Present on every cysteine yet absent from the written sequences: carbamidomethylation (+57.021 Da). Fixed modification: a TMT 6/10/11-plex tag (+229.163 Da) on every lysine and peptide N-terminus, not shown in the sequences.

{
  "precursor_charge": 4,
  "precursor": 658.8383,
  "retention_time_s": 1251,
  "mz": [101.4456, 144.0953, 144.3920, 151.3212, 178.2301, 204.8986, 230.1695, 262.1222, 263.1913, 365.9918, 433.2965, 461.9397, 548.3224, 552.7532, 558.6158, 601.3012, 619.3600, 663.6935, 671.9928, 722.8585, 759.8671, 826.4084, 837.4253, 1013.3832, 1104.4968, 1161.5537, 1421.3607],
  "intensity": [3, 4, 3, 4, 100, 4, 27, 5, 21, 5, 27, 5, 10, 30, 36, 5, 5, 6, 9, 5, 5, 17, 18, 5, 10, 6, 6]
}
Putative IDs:
  ERSEEEDKPDAGPDADGK [90%]
PTMs: only the fixed ones
Formula: C101[13C]12H181N26[15N]3O42
Theoretical neutral mass: 2631.3233 Da
Precursor error: +0.3 ppm
Bonds covered: 6 of 17
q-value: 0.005
Protein: A-kinase anchor protein 12 (Akap12, Q5QD51)
Location: 1464-1481
Order taken from the database: E1-D7, K8-D10, A11-G12, P13-D14, G17-K18
Fragment ions: 230.1695 -> cleaved tag, 433.2965 -> y2, 548.3224 -> y3, 552.7532 -> b7 2+, 558.6158 -> b10 3+, 601.3012 -> b12 3+, 619.3600 -> y4, 671.9928 -> b14 3+, 837.4253 -> b10 2+, 1104.4968 -> b7

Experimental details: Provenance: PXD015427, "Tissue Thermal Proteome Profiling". Sample source (organism): Rattus norvegicus. Protein cleavage by trypsin. Run on Q Exactive, fragmented with HCD.